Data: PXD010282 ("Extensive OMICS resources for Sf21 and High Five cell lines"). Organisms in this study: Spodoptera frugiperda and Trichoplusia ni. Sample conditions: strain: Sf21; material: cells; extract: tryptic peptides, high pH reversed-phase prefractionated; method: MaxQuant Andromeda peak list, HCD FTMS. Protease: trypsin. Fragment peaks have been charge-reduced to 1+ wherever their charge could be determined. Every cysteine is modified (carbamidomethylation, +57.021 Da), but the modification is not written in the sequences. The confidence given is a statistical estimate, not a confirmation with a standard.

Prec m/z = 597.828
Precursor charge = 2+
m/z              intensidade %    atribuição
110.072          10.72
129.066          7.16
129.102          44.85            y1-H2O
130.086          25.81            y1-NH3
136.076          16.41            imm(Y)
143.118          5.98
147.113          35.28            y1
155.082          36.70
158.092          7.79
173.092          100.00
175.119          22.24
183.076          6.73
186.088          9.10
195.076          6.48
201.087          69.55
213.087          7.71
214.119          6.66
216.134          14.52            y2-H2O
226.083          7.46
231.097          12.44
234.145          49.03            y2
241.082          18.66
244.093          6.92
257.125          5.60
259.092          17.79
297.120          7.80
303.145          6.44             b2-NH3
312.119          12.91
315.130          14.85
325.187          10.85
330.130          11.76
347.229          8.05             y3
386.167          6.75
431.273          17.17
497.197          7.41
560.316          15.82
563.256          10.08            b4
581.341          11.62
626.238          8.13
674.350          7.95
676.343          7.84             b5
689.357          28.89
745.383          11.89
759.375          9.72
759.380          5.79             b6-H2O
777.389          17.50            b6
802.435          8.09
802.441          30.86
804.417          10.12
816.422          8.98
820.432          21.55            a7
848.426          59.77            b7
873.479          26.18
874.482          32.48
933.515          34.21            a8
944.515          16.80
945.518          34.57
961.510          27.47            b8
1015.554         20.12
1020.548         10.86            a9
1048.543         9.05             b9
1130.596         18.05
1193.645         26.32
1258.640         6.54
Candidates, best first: {"YRNEITALSK": "99%"}
Mods: none; Elemental formula: C52H87N15O17; Calculated monoisotopic mass: 1193.6404 Da; Explained intensity: 34%; Measured neutral mass: 1193.641 Da; Order not shown by the fragments: Y1-E4